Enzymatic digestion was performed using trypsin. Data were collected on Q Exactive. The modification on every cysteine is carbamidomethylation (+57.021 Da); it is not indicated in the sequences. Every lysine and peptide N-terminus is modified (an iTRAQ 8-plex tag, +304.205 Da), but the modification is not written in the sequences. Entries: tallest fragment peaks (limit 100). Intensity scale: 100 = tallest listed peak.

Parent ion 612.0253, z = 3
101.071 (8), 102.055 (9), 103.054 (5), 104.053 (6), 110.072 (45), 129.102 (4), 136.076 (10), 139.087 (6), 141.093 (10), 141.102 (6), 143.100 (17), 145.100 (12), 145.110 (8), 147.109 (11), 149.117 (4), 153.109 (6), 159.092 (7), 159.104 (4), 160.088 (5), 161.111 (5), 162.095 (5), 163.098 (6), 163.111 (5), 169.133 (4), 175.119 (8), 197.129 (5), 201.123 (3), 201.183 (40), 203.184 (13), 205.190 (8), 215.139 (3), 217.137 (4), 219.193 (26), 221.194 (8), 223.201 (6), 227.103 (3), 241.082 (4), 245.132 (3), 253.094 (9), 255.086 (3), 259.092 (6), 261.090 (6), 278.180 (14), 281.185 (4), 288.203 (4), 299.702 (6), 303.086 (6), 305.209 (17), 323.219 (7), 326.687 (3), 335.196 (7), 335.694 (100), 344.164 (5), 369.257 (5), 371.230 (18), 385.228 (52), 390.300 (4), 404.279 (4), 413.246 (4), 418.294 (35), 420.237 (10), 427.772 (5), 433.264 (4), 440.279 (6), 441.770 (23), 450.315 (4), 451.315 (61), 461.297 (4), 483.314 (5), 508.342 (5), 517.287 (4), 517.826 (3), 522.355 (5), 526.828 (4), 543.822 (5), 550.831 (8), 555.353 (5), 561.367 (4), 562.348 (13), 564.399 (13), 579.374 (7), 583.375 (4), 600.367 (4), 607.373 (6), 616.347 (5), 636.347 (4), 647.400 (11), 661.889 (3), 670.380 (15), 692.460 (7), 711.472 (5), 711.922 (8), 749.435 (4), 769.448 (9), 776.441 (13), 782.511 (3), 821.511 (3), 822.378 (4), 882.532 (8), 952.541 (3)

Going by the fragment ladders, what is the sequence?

Taking the precursor at m/z 612.0253 with its charge of 3+, we get a neutral mass of 1833.054 Da.

y series from the C-terminal end, starting value H2O + H+ (19.018):
y1 451.315: +432.297 = K(+304.21)
y2 579.374: +128.059 = Q
y3 692.460: +113.086 = L/I
y5 952.541: +260.081 = a gap (could be E + M, in either order)
Remaining mass between the last y ion and MH+: 881.52 = a gap that this step does not resolve

b ladder from the N-terminus, baseline proton = 1.007:
b1 418.294: +417.287 = L/I with the terminal +304.21
b2 555.353: +137.059 = H
b3 670.380: +115.027 = D
b4 769.448: +99.068 = V
b5 882.532: +113.084 = L/I

The steps fix LHDVL(260.081 Da)LQK, where a mass stands for residues that they leave open. Each L may be isoleucine.

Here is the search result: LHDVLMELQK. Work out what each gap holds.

ME weighs 260.083, for the gap of 260.081.
Calculated mass 1833.064 Da; observed 1833.054 Da.

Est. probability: 99%
Explained peaks: 451.315 is y1 | 579.374 is y2 | 692.460 is y3 | 952.541 is y5 | 418.294 is b1 | 555.353 is b2 | 278.180 is b2²⁺ | 670.380 is b3 | 335.694 is b3²⁺ | 769.448 is b4 | 385.228 is b4²⁺ | 882.532 is b5 | 441.770 is b5²⁺ | 561.367 is y2-H2O | 562.348 is y2-NH3 | 326.687 is b3-H2O²⁺ | 390.300 is a1 | 217.137 is internal-LM-CO | 245.132 is internal-LM | 253.094 is internal-HD | 261.090 is internal-ME | 101.071 is imm(Q) | 102.055 is imm(E) | 104.053 is imm(M) | 110.072 is imm(H) | 305.209 is intact tag